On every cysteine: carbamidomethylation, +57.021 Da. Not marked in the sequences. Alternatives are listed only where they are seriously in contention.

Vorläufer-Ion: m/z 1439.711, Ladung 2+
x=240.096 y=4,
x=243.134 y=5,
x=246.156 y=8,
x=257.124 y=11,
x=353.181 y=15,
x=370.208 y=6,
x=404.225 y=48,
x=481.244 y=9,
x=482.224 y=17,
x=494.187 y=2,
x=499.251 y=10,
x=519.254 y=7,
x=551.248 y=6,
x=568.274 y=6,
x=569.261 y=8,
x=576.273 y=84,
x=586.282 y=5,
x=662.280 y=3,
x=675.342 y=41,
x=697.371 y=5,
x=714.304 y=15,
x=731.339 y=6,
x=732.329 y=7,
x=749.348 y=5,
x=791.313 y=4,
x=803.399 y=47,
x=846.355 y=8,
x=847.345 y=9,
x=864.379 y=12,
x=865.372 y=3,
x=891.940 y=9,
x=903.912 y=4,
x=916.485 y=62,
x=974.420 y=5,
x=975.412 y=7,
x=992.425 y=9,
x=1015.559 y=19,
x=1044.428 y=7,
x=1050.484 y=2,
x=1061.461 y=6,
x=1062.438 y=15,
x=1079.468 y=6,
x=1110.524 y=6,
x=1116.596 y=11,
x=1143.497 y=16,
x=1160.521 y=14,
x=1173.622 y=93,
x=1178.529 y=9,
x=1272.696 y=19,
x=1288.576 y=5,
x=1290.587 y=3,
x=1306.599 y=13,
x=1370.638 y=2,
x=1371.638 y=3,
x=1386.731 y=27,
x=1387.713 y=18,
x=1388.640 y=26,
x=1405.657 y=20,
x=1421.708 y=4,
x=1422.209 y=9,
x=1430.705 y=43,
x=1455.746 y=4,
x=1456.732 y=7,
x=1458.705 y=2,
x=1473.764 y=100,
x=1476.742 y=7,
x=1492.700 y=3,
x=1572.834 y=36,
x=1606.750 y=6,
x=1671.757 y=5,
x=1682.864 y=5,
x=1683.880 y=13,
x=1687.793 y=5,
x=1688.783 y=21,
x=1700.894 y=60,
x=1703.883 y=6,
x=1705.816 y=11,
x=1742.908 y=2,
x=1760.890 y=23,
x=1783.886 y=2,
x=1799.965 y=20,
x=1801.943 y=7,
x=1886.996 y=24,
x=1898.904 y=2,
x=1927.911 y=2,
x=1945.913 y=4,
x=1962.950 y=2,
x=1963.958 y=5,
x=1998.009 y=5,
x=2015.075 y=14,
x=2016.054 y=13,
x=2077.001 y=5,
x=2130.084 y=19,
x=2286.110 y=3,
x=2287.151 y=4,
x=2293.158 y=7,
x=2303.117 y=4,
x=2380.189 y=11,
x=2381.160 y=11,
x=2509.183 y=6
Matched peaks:
- 240.096: b2-NH3
- 243.134: IE internal
- 246.156: y2
- 257.124: b2
- 353.181: b3-NH3
- 370.208: b3
- 404.225: y4
- 481.244: b4-H2O
- 482.224: b4-NH3
- 494.187: SYDQ internal
- 499.251: b4
- 519.254: y5
- 568.274: b5-H2O
- 569.261: b5-NH3
- 576.273: y6
- 586.282: b5
- 675.342: y7
- 731.339: b6-H2O
- 732.329: b6-NH3
- 749.348: b6
- 803.399: y8
- 846.355: b7-H2O
- 847.345: b7-NH3
- 864.379: b7
- 916.485: y9
- 974.420: b8-H2O
- 975.412: b8-NH3
- 992.425: b8
- 1015.559: y10
- 1061.461: b9-H2O
- 1062.438: b9-NH3
- 1079.468: b9
- 1116.596: y11
- 1160.521: b10-H2O
- 1173.622: y12
- 1178.529: b10
- 1272.696: y13
- 1288.576: b11-H2O
- 1306.599: b11
- 1386.731: y14
- 1388.640: b12-NH3
- 1405.657: b12
- 1430.705: p-H2O²⁺
- 1455.746: y15-H2O
- 1456.732: y15-NH3
- 1473.764: y15
- 1492.700: b13
- 1572.834: y16
- 1606.750: b14
- 1682.864: y17-H2O
- 1683.880: y17-NH3
- 1687.793: b15-H2O
- 1688.783: b15-NH3
- 1700.894: y17
- 1705.816: b15
- 1799.965: y18
- 1886.996: y19
- 1945.913: b18-NH3
- 1962.950: b18
- 1963.958: b18 13C
- 1998.009: y20-NH3
- 2015.075: y20
- 2130.084: y21
- 2286.110: b21-NH3
- 2293.158: y22
- 2303.117: b21
- 2380.189: y23
- 2509.183: y24
Ranking:
1. QQIESYDQSVQVSNVGTVLQVGDGTAR (confidence 99%)
Mods: none
Molecular formula: C120H196N36O46
Matched intensity: 85%
Protein's organism: Synechocystis sp.
Measured neutral mass: 2877.407 Da
Order not fixed by the main ion series: G24-T25, A26-R27

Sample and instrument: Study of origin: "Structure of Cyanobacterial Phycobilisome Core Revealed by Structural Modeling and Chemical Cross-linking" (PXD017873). Organism: Synechocystis sp. PCC 6803 substr. GT-S. Sample conditions: treatment: BS3 chemical cross-linking. The peptides come from proteins digested with trypsin. Analysis was carried out on Q Exactive HF.